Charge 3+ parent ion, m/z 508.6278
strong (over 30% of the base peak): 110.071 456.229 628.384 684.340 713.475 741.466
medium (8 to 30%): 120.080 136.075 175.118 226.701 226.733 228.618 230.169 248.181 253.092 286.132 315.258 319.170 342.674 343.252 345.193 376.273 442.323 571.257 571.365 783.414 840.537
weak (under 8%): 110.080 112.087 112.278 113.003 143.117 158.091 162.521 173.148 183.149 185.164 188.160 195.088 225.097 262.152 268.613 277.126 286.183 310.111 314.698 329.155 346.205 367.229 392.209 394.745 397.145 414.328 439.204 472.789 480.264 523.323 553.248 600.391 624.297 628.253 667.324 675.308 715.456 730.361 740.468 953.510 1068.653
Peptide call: [TMT6plex]-LVEGLVLDHGSR 50%; [TMT6plex]-LVEGIVLDHGSR 50%
Ions assigned (top candidate): b4 = 628.384 | y4 = 456.229 | b5 = 741.466 | imm(H) = 110.071 | y6 = 684.340 | a5 = 713.475 | intact tag = 230.169 | y5 = 571.257 | b1 = 343.252 | y4^2+ = 228.618 | y3 = 319.170 | b2 = 442.323 | b6 = 840.537 | b3 = 571.365 | y1 = 175.118 | y5^2+ = 286.132 | y7 = 783.414 | internal DH = 253.092 | a1 = 315.258 | y6^2+ = 342.674 | internal HG = 195.088 | internal DH-CO = 225.097 | a4 = 600.391 | y5-H2O = 553.248 | y9 = 953.510 | y7^2+ = 392.209 | internal DHG = 310.111 | y2 = 262.152 | b8 = 1068.653 | imm(R-NH3) = 112.087 | y5-H2O^2+ = 277.126 | y6-NH3 = 667.324 | a2 = 414.328 | y4-NH3 = 439.204 | y1-NH3 = 158.091 | internal DHGS = 397.145

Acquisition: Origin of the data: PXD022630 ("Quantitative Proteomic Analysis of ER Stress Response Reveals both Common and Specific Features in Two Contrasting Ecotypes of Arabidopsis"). The sample is from Arabidopsis thaliana. The sample: material: whole seedlings. Proteins were subjected to digestion with trypsin. Precursors were fragmented using HCD; instrument: Q Exactive.